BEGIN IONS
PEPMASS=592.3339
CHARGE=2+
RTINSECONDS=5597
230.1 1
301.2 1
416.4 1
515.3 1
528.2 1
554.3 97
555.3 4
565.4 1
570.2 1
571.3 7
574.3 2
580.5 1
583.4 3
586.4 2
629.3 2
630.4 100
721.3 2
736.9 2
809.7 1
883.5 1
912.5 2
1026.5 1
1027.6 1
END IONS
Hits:
* [+229.1629]-ATLDPNAPR (confidence 99%)
PTMs: a TMT 6/10/11-plex tag on the N-terminus
Chemical formula: C48[13C]4H87N14[15N]O16
Calculated monoisotopic mass: 1182.6560 Da
Precursor error: -2.3 ppm
Share of listed intensity explained: 88%
Measured neutral mass: 1182.653 Da
Labelled peaks:
b(1)	301.2
b(3)	515.3
y(5)	554.3
y(5) isotope	555.3
precursor-H2O++	583.4
b(4)	630.4
b(7)	912.5

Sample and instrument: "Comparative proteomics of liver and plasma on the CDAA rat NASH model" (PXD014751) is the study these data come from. Sample from Rattus norvegicus. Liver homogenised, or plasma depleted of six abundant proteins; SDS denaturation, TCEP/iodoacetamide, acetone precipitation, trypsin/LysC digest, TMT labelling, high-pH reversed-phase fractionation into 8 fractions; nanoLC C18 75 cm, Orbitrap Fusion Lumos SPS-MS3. Sample conditions: strain: Han Wistar (RjHan:WI); time: 12 weeks on diet; diet: CDAA and CSAA animals mixed in one TMT plex. Digestion: trypsin. Spectra were recorded on Orbitrap Fusion Lumos using CID fragmentation. Low-resolution MS/MS; allow 0.5 m/z on fragment masses.